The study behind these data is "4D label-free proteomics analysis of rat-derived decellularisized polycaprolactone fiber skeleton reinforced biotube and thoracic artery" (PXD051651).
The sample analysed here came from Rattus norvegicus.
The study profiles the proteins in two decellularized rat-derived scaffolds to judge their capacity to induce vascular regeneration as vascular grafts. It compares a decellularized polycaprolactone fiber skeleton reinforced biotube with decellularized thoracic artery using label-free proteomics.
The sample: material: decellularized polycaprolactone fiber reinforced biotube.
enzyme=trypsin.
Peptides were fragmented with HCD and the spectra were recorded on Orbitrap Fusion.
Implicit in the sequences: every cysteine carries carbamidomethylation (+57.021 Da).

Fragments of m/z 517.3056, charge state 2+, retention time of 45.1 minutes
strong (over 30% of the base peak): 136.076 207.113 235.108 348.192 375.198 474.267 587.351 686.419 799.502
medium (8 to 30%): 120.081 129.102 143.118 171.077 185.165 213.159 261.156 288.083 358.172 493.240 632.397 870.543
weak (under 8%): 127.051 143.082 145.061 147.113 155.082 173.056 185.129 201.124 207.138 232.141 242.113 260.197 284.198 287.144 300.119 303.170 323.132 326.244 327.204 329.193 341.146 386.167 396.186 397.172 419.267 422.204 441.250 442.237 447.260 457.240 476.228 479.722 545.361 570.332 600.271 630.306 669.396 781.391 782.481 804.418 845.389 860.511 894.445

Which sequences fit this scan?
YALVLVNNK
Confidence: secure

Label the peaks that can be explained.
129.102: y1-H2O, 136.076: immonium Y, 147.113: y1, 185.129: int(AL), 185.165: int(LV-CO), 207.113: a2, 213.159: int(LV), 235.108: b2, 261.156: y2, 284.198: int(ALV), 326.244: int(LVL), 327.204: int(LVN), 348.192: b3, 358.172: y3-NH3, 375.198: y3, 419.267: a4, 447.260: b4, 457.240: y4-NH3, 474.267: y4, 587.351: y5, 669.396: y6-NH3, 686.419: y6, 782.481: y7-NH3, 799.502: y7, 870.543: y8